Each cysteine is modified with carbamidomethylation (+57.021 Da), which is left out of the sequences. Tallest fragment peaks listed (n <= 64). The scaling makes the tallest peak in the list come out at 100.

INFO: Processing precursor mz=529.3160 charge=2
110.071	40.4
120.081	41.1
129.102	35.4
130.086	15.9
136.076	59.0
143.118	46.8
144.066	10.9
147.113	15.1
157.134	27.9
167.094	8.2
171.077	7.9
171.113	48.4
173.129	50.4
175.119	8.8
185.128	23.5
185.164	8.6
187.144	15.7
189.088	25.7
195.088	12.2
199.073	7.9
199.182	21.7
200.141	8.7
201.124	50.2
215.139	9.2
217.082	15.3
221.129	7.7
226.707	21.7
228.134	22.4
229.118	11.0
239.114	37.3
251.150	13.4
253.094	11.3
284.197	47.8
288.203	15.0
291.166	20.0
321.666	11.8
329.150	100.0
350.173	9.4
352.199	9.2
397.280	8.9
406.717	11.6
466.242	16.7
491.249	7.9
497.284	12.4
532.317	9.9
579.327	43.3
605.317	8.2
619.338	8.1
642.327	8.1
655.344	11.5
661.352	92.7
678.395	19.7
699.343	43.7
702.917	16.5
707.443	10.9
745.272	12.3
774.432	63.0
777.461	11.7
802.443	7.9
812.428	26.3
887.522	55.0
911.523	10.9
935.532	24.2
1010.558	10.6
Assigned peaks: 147.113 [y1], 491.249 [y4], 661.352 [y6], 774.432 [y7], 887.522 [y8], 171.113 [b2], 284.197 [b3], 397.280 [b4], 911.523 [b9], 129.102 [y1-18], 130.086 [y1-17], 143.118 [a2]
Proposed peptides:
* AVLLGIQESK (prob. 99%)
Mods: none; Formula: C47H84N12O15; Calculated monoisotopic mass: 1056.6179 Da; Precursor error: -0.4 ppm; Explained intensity: 30%; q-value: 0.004; Measured neutral mass: 1056.617 Da

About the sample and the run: Material from Homo sapiens was analysed. The sample: material: cell lysate immunoprecipitate; genotype: USP20-Flag overexpression; treatment: anti-Flag (USP20-Flag) pull-down. Protein digestion was performed with trypsin. Source instrument: Orbitrap Exploris 480. The software merged each recognised isotope cluster into one peak at charge 1.